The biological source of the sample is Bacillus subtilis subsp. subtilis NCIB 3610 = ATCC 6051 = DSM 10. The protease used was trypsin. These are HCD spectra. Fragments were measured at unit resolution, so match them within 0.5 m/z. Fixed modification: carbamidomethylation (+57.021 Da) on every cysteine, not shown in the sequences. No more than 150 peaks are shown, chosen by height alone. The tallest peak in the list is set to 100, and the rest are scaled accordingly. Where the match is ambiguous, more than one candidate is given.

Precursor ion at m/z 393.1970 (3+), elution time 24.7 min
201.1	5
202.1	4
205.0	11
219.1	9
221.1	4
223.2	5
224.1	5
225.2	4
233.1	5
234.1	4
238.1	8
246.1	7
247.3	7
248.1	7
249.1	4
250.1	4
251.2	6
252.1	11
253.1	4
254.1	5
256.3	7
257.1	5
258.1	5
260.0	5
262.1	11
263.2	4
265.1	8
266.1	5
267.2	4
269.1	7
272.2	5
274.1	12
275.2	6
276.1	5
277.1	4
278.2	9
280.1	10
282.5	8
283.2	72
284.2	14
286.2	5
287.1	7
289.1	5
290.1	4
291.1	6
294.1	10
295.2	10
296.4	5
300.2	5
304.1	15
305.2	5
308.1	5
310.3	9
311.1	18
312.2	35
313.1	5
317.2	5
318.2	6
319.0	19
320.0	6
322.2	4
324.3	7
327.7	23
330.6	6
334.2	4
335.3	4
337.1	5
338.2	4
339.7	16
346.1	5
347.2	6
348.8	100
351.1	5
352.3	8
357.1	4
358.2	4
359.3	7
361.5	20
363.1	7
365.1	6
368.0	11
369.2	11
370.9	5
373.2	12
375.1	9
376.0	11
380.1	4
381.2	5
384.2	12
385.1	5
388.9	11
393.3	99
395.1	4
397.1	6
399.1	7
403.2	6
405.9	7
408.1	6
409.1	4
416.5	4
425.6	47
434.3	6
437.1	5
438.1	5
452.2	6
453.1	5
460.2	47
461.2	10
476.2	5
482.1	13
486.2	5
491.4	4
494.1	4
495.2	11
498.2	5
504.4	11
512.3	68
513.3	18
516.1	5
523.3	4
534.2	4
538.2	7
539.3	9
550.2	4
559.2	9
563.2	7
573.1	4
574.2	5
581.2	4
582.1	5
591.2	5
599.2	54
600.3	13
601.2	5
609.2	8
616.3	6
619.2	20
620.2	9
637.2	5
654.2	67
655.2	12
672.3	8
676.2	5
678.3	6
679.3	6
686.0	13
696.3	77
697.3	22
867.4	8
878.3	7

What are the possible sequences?
#1 YFGNPSSLHR | 0.99

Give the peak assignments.
312.2: y2, 512.3: y4, 599.2: y5, 696.3: y6, 348.8: y6^2, 867.4: y8, 311.1: b2, 294.1: y2-H2O, 295.2: y2-NH3, 495.2: y4-NH3, 283.2: a2, 513.3: y4 13C, 600.3: y5 13C, 697.3: y6 13C

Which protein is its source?
Putative cysteine desulfurase IscS 2 (iscS2, O34874), residues 27 to 36.